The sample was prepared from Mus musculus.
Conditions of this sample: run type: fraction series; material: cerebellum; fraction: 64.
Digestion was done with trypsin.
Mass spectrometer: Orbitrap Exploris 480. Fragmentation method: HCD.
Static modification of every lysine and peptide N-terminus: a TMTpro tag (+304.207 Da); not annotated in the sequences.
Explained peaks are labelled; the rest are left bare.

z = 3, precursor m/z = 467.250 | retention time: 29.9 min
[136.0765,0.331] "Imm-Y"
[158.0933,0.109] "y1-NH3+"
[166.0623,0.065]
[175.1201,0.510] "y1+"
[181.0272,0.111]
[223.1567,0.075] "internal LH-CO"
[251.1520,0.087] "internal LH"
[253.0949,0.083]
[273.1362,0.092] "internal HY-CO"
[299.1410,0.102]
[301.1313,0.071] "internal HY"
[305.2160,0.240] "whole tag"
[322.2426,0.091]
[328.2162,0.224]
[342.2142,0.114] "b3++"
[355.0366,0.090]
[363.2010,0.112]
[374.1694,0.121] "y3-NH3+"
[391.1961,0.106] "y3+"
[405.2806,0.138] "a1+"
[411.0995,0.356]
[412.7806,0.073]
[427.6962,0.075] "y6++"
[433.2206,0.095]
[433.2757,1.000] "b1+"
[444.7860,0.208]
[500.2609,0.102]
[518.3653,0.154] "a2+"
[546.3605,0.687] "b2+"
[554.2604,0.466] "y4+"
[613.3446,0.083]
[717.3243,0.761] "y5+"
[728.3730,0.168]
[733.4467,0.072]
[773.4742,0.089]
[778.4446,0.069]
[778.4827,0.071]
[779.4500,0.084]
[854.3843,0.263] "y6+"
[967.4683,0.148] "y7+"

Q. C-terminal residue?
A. Arginine, written R.

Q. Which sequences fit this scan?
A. QLHYYSER (firm)

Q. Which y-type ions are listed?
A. y1, y3, y4, y5, y6 and y7.

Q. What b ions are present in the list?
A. b1, b2 and b3.

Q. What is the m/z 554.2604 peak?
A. That's y4+ at m/z 554.2604, in other words the last 4 residues (YSER), charge 1+.

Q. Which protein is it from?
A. Neuroblastoma amplified sequence (Nbas, E9Q411), residues 1616 to 1623.